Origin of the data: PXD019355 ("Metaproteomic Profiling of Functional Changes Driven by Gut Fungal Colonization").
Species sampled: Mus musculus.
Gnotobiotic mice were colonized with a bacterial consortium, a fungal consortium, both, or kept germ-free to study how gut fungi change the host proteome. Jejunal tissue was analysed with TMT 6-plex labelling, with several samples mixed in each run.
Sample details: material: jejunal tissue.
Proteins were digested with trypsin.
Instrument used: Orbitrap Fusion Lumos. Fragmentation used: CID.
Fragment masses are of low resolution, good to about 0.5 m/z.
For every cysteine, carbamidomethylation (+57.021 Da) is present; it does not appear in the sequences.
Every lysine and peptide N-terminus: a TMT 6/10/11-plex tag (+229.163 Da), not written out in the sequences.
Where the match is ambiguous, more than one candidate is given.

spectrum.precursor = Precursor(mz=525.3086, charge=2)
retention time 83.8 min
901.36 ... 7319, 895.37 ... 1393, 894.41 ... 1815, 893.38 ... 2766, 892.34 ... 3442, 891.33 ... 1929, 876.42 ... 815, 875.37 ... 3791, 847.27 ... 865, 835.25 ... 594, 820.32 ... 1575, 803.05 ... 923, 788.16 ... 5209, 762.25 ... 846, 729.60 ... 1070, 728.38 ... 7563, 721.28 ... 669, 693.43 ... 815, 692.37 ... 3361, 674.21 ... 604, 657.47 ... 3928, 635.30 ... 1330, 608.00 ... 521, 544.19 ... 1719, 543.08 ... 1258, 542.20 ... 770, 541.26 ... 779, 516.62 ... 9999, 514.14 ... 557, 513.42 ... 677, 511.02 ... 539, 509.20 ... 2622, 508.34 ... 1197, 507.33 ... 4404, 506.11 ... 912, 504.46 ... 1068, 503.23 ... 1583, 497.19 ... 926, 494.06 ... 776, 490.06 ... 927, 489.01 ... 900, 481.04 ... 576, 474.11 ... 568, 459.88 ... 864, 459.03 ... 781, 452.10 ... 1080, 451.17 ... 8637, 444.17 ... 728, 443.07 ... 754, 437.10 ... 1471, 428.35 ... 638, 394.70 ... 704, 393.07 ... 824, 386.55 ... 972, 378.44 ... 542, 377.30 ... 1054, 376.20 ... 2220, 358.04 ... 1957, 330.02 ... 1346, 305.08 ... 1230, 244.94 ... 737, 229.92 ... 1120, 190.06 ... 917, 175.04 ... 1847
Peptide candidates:
1. AAREAFR 0.40
2. GAIWAFR 0.20
Measured neutral mass: 1048.603 Da
Peak annotations, taking the likeliest candidate:
y1+: 175.04
y2-NH3+: 305.08
y3-NH3+: 376.20
y3+: 393.07
parent-H2O++: 516.62
b4+: 657.47
b5+: 728.38
b6+: 875.37
b6+ 13C: 876.42